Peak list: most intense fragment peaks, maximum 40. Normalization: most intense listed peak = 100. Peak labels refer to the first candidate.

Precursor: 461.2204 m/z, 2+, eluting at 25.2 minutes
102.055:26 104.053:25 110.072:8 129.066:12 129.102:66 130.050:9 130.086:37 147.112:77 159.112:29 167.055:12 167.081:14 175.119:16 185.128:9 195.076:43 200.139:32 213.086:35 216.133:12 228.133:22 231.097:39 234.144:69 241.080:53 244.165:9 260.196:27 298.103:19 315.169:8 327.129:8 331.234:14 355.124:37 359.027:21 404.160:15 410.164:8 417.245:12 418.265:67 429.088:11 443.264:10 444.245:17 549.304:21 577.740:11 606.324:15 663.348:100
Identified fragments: 147.112 -> y1 +K | 260.196 -> y2 +I | 331.234 -> y3 +A | 418.265 -> y4 +S | 549.304 -> y5 +M | 606.324 -> y6 +G | 663.348 -> y7 +G | 129.102 -> y1-H2O | 130.086 -> y1-NH3 | 241.080 -> b2-H2O | 298.103 -> b3-H2O | 355.124 -> b4-H2O | 102.055 -> a1 | 231.097 -> a2 | 185.128 -> AI internal | 104.053 -> imm(M)
Best match: EEGGMSAIK
Confidence: 99%
Modified residues: none | Formula: C37H64N10O15S | Calculated mass: 920.4273 Da | Bonds covered: 7 of 8 | Neutral mass: 920.426 Da | Residues whose order the peaks leave open: none

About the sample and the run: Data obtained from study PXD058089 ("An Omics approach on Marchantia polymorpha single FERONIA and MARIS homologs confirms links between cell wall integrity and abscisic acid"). Taxonomy: Marchantia polymorpha. For digestion, trypsin was used. Fragmentation was carried out by HCD, with Q Exactive Plus as the instrument.